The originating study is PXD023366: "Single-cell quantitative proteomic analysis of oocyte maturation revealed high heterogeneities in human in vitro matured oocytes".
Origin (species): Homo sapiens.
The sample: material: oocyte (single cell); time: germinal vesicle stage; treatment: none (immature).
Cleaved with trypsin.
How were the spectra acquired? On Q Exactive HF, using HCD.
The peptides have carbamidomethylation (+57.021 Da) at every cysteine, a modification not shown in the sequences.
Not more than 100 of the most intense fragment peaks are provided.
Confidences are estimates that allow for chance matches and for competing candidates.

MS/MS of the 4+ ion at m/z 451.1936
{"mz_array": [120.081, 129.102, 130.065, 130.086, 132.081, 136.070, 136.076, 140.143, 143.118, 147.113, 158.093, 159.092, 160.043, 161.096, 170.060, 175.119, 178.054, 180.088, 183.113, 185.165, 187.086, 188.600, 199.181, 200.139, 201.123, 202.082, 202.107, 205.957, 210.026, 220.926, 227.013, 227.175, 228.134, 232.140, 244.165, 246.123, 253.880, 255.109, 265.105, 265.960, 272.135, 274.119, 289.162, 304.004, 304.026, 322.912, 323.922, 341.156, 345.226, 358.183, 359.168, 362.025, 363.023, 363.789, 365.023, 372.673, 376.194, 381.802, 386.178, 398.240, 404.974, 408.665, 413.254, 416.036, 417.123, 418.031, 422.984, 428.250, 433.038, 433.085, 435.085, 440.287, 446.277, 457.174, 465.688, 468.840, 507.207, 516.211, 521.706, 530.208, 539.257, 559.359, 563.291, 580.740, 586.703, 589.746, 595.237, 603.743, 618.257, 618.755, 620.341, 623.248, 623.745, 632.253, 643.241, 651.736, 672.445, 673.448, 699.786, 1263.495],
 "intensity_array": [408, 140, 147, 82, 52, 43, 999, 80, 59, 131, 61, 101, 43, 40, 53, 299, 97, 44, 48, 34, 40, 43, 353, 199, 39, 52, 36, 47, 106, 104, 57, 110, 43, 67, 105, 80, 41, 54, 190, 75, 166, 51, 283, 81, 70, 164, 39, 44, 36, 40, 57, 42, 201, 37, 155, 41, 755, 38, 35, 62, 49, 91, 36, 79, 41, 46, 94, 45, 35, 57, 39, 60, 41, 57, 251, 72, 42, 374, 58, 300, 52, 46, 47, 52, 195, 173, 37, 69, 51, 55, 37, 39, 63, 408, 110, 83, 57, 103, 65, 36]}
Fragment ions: y1 +R 175.119, y2 +N 289.162, y3 +S 376.194, y3++ 188.600, y4 +Y 539.257, y10++ 651.736, b2 +LI 227.175, b10 1263.495, y1-NH3 158.093, y2-NH3 272.135, y3-H2O 358.183, y3-NH3 359.168, y3-NH3++ 180.088, a2 199.181, imm. F 120.081, imm. Y 136.076, imm. W 159.092
Interpretation: LISWYDNEFGYSNR with a calcium ion in place of two protons (+37.947 Da); the site is not settled
Estimated probability: 0.40
Observed mass: 1800.745 Da